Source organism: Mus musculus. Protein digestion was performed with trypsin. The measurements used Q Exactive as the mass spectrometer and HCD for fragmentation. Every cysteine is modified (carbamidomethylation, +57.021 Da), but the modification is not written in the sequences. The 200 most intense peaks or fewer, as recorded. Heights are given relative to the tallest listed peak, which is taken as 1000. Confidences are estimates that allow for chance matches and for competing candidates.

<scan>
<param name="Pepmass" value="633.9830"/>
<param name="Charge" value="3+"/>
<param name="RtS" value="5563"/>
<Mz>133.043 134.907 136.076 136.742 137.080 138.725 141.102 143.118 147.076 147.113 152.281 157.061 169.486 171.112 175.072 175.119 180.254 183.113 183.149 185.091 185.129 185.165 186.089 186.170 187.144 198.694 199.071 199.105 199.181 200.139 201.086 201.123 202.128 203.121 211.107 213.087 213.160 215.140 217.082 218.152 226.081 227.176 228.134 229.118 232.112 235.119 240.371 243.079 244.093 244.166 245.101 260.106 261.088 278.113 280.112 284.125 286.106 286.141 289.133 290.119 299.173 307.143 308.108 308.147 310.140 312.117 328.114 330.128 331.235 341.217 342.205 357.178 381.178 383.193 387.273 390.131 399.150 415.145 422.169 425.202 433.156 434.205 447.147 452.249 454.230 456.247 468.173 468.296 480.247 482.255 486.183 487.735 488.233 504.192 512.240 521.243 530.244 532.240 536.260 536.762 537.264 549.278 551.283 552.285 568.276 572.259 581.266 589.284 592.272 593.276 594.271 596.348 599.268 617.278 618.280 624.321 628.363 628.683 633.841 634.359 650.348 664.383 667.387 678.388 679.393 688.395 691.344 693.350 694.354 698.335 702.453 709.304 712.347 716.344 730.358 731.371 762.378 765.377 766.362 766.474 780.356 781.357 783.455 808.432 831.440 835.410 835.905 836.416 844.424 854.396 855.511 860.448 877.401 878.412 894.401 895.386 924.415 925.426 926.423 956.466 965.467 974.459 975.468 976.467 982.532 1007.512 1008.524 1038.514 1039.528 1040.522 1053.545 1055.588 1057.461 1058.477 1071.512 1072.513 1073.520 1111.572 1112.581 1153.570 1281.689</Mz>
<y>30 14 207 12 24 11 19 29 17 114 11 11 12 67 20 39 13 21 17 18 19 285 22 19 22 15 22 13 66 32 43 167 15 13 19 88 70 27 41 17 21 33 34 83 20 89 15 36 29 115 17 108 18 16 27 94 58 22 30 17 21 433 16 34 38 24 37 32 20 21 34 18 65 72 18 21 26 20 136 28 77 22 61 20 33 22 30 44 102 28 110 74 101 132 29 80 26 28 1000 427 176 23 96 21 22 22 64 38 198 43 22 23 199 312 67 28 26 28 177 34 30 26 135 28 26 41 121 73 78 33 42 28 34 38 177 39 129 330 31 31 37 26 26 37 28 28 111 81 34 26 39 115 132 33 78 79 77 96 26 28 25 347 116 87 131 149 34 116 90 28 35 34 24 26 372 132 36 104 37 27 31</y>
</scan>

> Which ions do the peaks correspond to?
y1 +K at 147.113, y2 +C at 307.143, y3 +D at 422.169, y4 +V at 521.243, y5 +A at 592.272, y6 +V at 691.344, y7 +A at 762.378, y8 +D at 877.401, y9 +P at 974.459, y9++ at 487.735, y10 +P at 1071.512, y10++ at 536.260, b2 +SS at 175.072, b4 +EE at 433.156, b5 +A at 504.192, b6 +L at 617.278, b7 +I at 730.358, y2-H2O at 289.133, y2-NH3 at 290.119, y11-NH3 at 1153.570, b2-H2O at 157.061, b3-H2O at 286.106, b4-H2O at 415.145, b5-H2O at 486.183, b6-H2O at 599.268, b7-H2O at 712.347, a2 at 147.076, a6 at 589.284, int. AV-CO at 143.118, int. AV at 171.112, int. PD-CO at 185.091, int. AL at 185.129, int. SE-H2O at 199.071, int. LI-CO at 199.181, int. EA at 201.086, int. PD at 213.087, int. SE at 217.082, int. LI at 227.176, int. PDA at 284.125, int. DAV at 286.141, int. PPD at 310.140, int. EEA-H2O at 312.117, int. EEA at 330.128, int. DAVA at 357.178, int. PPDA at 381.178, int. PDAV at 383.193, int. PDAVA at 454.230, int. PPDAV at 480.247, int. PPDAVA at 551.283, imm(C(cam)) at 133.043, y2 isotope at 308.147, y10++ isotope at 536.762, y10++ 2nd isotope at 537.264, int. PPDAVA isotope at 552.285, y5 isotope at 593.276, b6 isotope at 618.280, y9 isotope at 975.468, y9 2nd isotope at 976.467, y10 isotope at 1072.513, y10 2nd isotope at 1073.520

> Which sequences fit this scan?
SSEEALIVPPDAVAVDCK
Reliability: secure
Another precursor seems to contribute: LVQDYGLESEVAQHLAK (3+), giving b2 at 213.160, y2 at 218.152, y3 at 331.235, b3 at 341.217, b4 at 456.247, y4 at 468.296, y5 at 596.348, y6 at 667.387, y9 at 982.532, y10 at 1111.572